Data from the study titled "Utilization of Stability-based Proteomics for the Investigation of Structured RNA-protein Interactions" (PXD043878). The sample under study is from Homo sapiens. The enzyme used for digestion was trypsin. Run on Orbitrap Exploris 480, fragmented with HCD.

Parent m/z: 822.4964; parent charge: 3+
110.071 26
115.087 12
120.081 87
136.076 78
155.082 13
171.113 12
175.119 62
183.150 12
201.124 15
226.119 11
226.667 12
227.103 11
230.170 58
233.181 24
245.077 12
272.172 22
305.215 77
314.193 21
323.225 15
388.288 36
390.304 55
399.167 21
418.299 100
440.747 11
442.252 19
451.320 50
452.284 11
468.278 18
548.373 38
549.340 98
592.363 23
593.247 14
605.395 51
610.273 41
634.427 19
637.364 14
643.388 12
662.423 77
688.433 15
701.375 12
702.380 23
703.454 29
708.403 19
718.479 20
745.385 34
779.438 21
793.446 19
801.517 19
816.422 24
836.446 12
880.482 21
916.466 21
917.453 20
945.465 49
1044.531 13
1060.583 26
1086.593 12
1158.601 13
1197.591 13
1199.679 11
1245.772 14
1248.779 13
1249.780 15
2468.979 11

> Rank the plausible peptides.
[TMTpro]-IMLPWDPTGK[TMTpro]IGPK[TMTpro]
Confidence: 0.99

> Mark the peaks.
b1 (418.299) | b2 (549.340) | tag ion (305.215) | b3 (662.423) | a1 (390.304) | y3 (605.395) | y1 (451.320) | y2 (548.373) | y8++ (703.454) | b6 (1060.583) | internal PWD (399.167) | y4 (718.479) | internal PTGK[TMTpro]I (801.517) | a3 (634.427) | internal PTGK[TMTpro] (688.433)

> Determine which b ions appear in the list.
b1, b2, b3 and b6.